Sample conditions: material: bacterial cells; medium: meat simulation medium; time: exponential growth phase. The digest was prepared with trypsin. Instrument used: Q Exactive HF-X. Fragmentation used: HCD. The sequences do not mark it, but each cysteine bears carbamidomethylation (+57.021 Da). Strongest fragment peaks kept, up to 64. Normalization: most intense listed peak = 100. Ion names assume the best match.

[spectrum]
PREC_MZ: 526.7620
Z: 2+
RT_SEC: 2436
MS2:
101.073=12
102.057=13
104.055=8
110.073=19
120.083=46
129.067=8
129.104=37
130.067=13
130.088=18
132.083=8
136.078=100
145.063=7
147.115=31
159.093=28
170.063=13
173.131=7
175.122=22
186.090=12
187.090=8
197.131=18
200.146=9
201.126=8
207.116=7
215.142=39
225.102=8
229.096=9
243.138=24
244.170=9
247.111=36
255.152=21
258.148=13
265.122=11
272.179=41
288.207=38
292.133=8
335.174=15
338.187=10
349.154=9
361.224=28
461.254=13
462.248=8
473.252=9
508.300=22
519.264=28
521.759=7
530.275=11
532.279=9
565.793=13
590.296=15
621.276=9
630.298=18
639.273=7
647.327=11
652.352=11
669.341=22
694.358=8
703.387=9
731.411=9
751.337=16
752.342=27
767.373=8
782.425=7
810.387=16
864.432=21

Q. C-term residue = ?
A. K, that is, lysine.

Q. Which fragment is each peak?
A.
mz,ion
101.07,imm(Q)
102.06,a_1
129.10,y_1-H2O
130.09,y_1-NH3
136.08,imm(Y)
147.12,y_1
159.09,imm(W)
215.14,a_2
243.14,b_2
258.15,y_2-H2O
349.15,int(YQG)
519.26,y_4
630.30,y_5-NH3
647.33,y_5
810.39,y_6

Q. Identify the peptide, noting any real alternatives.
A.
#1 ELYQGWEK	98%

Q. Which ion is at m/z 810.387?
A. The peak at m/z 810.387 is the ion y_6, which here means the last 6 residues (YQGWEK), charge 1+.

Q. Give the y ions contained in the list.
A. y1, y4, y5 and y6.

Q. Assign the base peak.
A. m/z 136.078 is due to imm(Y), that is, the immonium ion of tyrosine.